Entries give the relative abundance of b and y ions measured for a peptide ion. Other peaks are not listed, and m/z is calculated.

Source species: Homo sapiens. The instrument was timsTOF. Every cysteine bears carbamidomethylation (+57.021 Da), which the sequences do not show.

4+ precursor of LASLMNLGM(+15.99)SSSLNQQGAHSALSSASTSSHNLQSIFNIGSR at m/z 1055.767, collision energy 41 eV
272.160	72	b_3
385.245	50	b_4
516.285	65	b_5
630.328	56	b_6
693.368	52	y_6
743.412	74	b_7
893.484	65	y_8
996.990	46	y_19 2+
1021.543	45	y_9
1034.501	52	b_10
1053.532	46	y_20 2+
1058.001	100	b_21 2+
1132.567	52	y_22 2+
1236.615	30	y_24 2+
1248.670	27	y_11
1280.610	22	b_26 2+
1450.206	33	y_28 2+
1486.695	29	b_30 2+

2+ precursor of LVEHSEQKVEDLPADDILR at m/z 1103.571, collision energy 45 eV
516.314	39	y_4
631.341	87	y_5
799.431	51	y_7
912.515	47	y_8
1027.542	100	y_9
1050.558	96	b_9

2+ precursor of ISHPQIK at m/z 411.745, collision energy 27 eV
260.197	10	y_2
388.255	13	y_3
435.235	34	b_4
485.308	10	y_4
563.294	100	b_5
622.367	16	y_5
676.378	21	b_6
709.399	12	y_6

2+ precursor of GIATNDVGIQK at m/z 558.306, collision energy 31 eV
242.150	38	b_3
275.171	25	y_2
343.198	43	b_4
388.255	52	y_3
445.277	58	y_4
544.345	74	y_5
572.267	25	b_6
659.372	84	y_6
671.336	53	b_7
728.357	55	b_8
773.415	99	y_7
874.463	91	y_8
945.500	100	y_9

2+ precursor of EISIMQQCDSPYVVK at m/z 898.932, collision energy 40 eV
330.166	87	b_3
345.250	58	y_3
443.250	28	b_4
605.366	28	y_5
692.398	23	y_6
702.349	54	b_6
830.408	38	b_7
967.455	40	y_8
990.438	28	b_8
1095.514	100	y_9
1105.465	25	b_9
1223.573	21	y_10
1354.613	42	y_11
1551.682	21	b_13
1554.729	25	y_13

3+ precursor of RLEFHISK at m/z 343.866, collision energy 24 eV
234.145	67	y_2
342.185	25	b_5 2+
347.229	53	y_3
399.235	23	b_3
484.288	35	y_4
546.303	100	b_4
683.362	53	b_5

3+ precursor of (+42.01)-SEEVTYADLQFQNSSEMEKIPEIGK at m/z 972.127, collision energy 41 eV
259.092	100	b_2
388.135	55	b_3
446.261	54	y_4
487.203	84	b_4
543.314	53	y_5
588.251	23	b_5
656.398	22	y_6
751.314	38	b_6
795.396	56	y_14 2+
822.352	37	b_7
868.930	41	y_15 2+
989.501	47	y_17 2+
1044.576	21	y_9
1047.015	77	y_18 2+
1050.463	23	b_9
1082.533	28	y_19 2+
1164.065	47	y_20 2+
1173.618	15	y_10
1214.589	36	y_21 2+
1260.650	18	y_11
1264.123	56	y_22 2+
1328.644	28	y_23 2+

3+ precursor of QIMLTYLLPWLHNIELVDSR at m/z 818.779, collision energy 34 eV
242.150	49	b_2
262.151	59	y_2
373.190	66	b_3
476.246	48	y_4
541.783	100	y_9 2+
587.322	22	b_5
691.365	56	y_11 2+
718.373	43	y_6
739.891	46	y_12 2+
750.385	23	b_6
796.433	34	y_13 2+
812.439	28	b_13 2+
831.457	38	y_7
863.470	31	b_7
934.507	73	y_15 2+
945.500	37	y_8
976.554	43	b_8
985.031	34	y_16 2+
1041.573	40	y_17 2+
1082.559	37	y_9
1107.093	38	y_18 2+
1195.643	52	y_10

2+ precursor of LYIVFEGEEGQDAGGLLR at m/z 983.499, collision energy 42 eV
277.155	68	b_2
390.239	100	b_3
489.307	35	b_4
515.330	53	y_5
701.394	46	y_7
765.418	76	b_6
822.440	62	b_7
829.453	40	y_8
886.474	33	y_9
1144.559	65	y_11
1201.581	91	y_12
1265.605	22	b_11
1330.623	44	y_13
1477.692	24	y_14

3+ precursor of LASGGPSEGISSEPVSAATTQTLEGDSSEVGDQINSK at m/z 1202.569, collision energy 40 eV
234.145	23	y_2
348.188	41	y_3
461.272	48	y_4
589.330	41	y_5
699.331	18	b_8
704.357	18	y_6
732.826	23	y_14 2+
756.352	12	b_9
761.379	100	y_7
839.892	22	y_16 2+
860.447	30	y_8
869.436	28	b_10
954.445	28	y_18 2+
956.468	20	b_11
989.490	15	y_9
1004.969	28	y_19 2+
1040.487	52	y_20 2+
1043.500	13	b_12
1076.006	25	y_21 2+
1076.522	18	y_10
1119.522	20	y_22 2+
1163.554	22	y_11
1172.543	28	b_13
1217.583	50	y_24 2+
1269.596	23	b_14
1278.581	11	y_12
1282.104	45	y_25 2+
1335.602	29	y_13
1368.664	18	b_15
1369.136	28	y_27 2+
1454.189	11	y_29 2+
1455.696	35	b_16
1464.645	11	y_14
1526.733	22	b_17
1577.729	15	y_15
1597.770	15	b_18
1678.777	8	y_16
1698.818	24	b_19